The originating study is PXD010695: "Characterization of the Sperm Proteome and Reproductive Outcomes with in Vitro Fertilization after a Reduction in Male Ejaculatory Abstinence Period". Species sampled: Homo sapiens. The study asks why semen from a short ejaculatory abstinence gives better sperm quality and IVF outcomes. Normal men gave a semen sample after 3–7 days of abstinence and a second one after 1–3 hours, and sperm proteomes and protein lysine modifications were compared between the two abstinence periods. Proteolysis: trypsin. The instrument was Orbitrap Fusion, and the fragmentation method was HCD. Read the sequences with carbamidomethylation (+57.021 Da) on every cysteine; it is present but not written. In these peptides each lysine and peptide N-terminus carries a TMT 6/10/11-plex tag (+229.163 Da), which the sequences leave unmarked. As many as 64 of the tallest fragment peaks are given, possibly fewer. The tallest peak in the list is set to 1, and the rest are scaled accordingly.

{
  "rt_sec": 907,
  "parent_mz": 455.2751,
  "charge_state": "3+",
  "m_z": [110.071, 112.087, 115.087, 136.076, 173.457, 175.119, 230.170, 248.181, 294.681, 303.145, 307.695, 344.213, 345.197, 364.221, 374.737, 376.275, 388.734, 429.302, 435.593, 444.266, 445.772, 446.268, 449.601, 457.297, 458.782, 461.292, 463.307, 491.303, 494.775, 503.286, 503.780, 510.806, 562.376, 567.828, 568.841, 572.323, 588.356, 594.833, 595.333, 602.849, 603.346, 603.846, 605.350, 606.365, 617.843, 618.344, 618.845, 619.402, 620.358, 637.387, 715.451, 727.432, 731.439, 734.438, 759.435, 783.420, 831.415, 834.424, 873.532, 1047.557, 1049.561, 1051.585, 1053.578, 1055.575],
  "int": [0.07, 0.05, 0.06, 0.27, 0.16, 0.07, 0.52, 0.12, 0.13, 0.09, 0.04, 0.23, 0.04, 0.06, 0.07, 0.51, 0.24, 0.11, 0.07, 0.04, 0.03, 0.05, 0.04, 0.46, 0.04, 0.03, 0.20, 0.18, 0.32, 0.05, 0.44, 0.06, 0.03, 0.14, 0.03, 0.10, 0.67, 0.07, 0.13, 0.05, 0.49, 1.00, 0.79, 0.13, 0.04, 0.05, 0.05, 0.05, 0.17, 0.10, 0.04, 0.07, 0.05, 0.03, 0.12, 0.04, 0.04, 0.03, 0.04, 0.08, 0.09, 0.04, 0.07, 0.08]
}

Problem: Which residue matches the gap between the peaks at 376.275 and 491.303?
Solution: Gap: 115.028 | Match: aspartate (D) | Residue mass: 115.027

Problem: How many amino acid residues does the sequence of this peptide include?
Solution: The peptide has 7 residues.

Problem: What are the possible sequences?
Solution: NIYRPDK - high

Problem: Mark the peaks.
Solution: 112.087 [R-NH3 immonium]; 136.076 [Y immonium]; 230.170 [cleaved tag]; 294.681 [y3^2]; 344.213 [b1]; 364.221 [y4-NH3^2]; 376.275 [y1]; 388.734 [b4^2]; 429.302 [a2]; 449.601 [prec-NH3^3]; 457.297 [b2]; 491.303 [y2]; 494.775 [b6^2]; 510.806 [y6^2]; 588.356 [y3]; 620.358 [b3]; 727.432 [y4-NH3]; 759.435 [b4-NH3]

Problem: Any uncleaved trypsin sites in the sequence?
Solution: The peptide contains none.

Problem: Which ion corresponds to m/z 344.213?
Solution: Peak m/z 344.213 -> b1: the first residue (N), charge 1+.

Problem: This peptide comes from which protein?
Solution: ADP-ribosyl cyclase/cyclic ADP-ribose hydrolase 1 (CD38, P28907), residues 277 to 283.

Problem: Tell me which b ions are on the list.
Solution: b1, b2, b3, b4 and b6.